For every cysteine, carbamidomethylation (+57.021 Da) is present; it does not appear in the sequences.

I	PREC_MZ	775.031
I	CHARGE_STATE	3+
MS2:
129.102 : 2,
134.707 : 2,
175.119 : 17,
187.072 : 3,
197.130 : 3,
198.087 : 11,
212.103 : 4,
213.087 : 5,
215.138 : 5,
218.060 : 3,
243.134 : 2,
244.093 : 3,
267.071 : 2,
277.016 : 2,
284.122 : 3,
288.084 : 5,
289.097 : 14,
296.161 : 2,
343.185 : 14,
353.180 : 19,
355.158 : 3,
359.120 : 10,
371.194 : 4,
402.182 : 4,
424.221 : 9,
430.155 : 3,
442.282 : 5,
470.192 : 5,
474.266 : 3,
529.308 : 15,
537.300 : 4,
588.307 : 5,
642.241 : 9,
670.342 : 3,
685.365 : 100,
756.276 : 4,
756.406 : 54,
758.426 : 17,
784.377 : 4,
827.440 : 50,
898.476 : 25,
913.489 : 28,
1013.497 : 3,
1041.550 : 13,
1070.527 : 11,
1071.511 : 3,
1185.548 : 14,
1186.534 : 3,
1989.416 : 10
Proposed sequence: ELQALDNPDAADGDAAAPNALDR (almost certain, 99%)
Elemental formula: C95H151N29O39
Calculated monoisotopic mass: 2322.0724 Da
Source protein: E3 ubiquitin-protein ligase UNKL isoform X1 (LOC113492193, A0A7E5VAM7)
Organism: Trichoplusia ni
Precursor neutral mass: 2322.071 Da
Order not shown by the fragments: E1-L2, A4-D6, P8-A11, A20-D22
Peaks accounted for:
175.119  y1
187.072  internal-DA
212.103  internal-NP
213.087  internal-PD
215.138  a2
243.134  b2
244.093  internal-ADG
284.122  internal-PDA
288.084  internal-DGD
343.185  y6(2+)
353.180  b3-18
359.120  internal-ADGD
371.194  b3
424.221  b4-18
470.192  internal-PDAAD
474.266  y4
537.300  b5-18
588.307  y5
670.342  b6
685.365  y6
756.406  y7
784.377  b7
827.440  y8
898.476  y9
1013.497  y10
1070.527  y11
1185.548  y12

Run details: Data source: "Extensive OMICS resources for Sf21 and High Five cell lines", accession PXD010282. Species listed for the study: Spodoptera frugiperda and Trichoplusia ni. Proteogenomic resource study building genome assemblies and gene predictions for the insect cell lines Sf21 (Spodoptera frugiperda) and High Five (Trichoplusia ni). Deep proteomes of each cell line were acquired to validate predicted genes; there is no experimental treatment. The sample: strain: High Five; material: cells; extract: tryptic peptides, high pH reversed-phase prefractionated; method: MaxQuant Andromeda peak list, HCD FTMS. The digestion used trypsin. These are deconvoluted peaks, so an ion of higher charge, the precursor included, can appear at its 1+ m/z.